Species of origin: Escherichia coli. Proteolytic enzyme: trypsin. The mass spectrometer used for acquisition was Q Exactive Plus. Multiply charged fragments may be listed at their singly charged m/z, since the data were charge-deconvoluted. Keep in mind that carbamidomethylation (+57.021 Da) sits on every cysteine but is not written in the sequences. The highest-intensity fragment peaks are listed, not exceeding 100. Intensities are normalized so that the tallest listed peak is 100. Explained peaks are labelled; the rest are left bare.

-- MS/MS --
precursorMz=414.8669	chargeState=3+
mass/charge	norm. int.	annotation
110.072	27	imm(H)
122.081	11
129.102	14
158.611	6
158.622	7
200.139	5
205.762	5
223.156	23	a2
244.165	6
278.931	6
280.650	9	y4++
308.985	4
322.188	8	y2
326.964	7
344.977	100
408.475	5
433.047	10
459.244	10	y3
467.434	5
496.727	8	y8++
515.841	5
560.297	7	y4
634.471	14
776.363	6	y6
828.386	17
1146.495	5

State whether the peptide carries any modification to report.
The answer is no.

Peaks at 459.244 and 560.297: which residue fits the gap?
That is a gap of 101.053, so it matches threonine (T) (residue mass 101.048).

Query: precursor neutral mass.
Neutral mass = 3 × (m/z − 1.00728) = 1241.579 Da.

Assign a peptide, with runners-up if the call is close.
HISESETHFR
Probability: 99%

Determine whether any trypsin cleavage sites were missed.
Count: 0.

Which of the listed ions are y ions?
y2, y3, y4, y6 and y8.